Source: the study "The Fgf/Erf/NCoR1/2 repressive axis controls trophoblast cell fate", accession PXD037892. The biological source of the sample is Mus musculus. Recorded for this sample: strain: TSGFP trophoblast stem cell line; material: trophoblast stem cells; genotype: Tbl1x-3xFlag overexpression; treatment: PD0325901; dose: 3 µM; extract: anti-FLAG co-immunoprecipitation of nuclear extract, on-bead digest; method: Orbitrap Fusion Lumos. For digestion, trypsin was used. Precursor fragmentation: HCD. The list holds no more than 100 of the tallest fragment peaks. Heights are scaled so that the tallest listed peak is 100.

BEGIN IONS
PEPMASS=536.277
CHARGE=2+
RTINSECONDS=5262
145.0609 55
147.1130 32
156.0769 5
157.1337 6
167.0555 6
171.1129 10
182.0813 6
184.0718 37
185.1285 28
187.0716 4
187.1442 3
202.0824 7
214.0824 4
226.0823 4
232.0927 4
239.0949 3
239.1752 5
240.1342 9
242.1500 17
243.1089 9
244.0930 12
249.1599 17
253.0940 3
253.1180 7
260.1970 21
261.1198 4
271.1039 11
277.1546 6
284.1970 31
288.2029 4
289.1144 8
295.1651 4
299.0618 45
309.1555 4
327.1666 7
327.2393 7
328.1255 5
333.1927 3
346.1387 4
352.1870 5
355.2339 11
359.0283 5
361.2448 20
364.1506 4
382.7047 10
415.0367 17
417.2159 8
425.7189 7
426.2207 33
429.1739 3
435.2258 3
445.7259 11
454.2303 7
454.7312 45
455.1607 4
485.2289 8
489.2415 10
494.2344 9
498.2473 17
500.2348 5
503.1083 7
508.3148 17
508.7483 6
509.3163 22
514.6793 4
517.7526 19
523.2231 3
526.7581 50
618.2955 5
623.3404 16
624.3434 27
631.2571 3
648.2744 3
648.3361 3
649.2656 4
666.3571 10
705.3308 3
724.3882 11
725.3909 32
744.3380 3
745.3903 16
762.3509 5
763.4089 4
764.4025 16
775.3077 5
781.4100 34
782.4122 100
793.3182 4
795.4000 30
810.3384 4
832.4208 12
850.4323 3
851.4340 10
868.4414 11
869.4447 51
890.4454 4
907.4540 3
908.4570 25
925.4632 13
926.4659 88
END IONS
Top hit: [-17.0265]-QKSPSDLWK
ID confidence: 0.90
PTMs: cyclisation to pyroglutamate on the N-terminus; Chemical formula: C49H74N12O15; Calculated mass: 1070.5397 Da; Bond coverage: 5 of 8; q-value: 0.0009; Precursor neutral mass: 1070.539 Da
Labelled peaks: y1 147.1130, b2 240.1342, b3-H2O 309.1555, b3 327.1666, y2 333.1927, y5 648.3361, y6 745.3903, y7 832.4208